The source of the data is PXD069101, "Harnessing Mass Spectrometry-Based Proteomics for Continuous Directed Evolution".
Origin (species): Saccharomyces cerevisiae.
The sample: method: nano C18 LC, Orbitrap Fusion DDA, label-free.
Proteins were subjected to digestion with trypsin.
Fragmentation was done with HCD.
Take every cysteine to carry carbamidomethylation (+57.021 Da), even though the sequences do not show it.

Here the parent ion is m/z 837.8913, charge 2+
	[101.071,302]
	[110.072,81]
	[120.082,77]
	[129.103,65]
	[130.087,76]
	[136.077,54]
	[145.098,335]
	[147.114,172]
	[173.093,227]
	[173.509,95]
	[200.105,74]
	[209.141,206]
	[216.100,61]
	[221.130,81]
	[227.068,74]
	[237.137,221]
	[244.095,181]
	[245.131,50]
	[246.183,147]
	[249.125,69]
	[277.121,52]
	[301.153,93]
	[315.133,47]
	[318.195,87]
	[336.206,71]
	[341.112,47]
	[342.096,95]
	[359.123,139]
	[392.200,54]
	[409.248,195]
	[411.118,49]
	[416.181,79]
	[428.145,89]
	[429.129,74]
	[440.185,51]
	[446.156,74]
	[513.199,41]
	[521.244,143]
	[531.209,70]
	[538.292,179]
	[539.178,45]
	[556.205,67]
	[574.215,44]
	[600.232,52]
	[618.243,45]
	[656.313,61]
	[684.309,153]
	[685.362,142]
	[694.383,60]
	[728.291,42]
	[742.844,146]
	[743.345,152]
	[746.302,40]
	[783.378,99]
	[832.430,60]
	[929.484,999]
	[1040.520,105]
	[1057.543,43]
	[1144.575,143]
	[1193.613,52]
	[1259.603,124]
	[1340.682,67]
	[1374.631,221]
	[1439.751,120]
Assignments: y1 +K = 147.114 | y2 +V = 246.183 | y3 +Y = 409.248 | y4 +E = 538.292 | y5 +F = 685.362 | y6 +F = 832.430 | y7 +P = 929.484 | y8 +Q = 1057.543 | y9 +S = 1144.575 | y10 +D = 1259.603 | y11 +D = 1374.631 | b2 +TA = 173.093 | b3 +Q = 301.153 | b4 +D = 416.181 | b5 +D = 531.209 | b6 +S = 618.243 | b7 +Q = 746.302 | y1-H2O = 129.103 | y1-NH3 = 130.087 | y8-NH3 = 1040.520 | y12-H2O++ = 742.844 | b5-H2O = 513.199 | b6-H2O = 600.232 | b7-H2O = 728.291 | a2 = 145.098 | int. AQ = 200.105 | int. SQ = 216.100 | int. QD = 244.095 | int. PF = 245.131 | int. FE-CO = 249.125 | int. FE = 277.121 | int. AQD = 315.133 | int. QDD = 359.123 | int. PFF = 392.200 | int. FEY = 440.185 | int. QDDS = 446.156 | int. PFFE = 521.244 | int. PFFEY = 684.309 | int. PFFEYV = 783.378 | immonium Q = 101.071 | immonium F = 120.082 | immonium Y = 136.077 | y12-H2O++ isotope = 743.345
Sequence: TAQDDSQPFFEYVK, very high, 99%
Modified residues: none; Chemical formula: C76H107N17O26; Cleavages seen: 12 of 13; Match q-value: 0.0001; Precursor neutral mass: 1673.768 Da; Order not fixed by the main ion series: T1-A2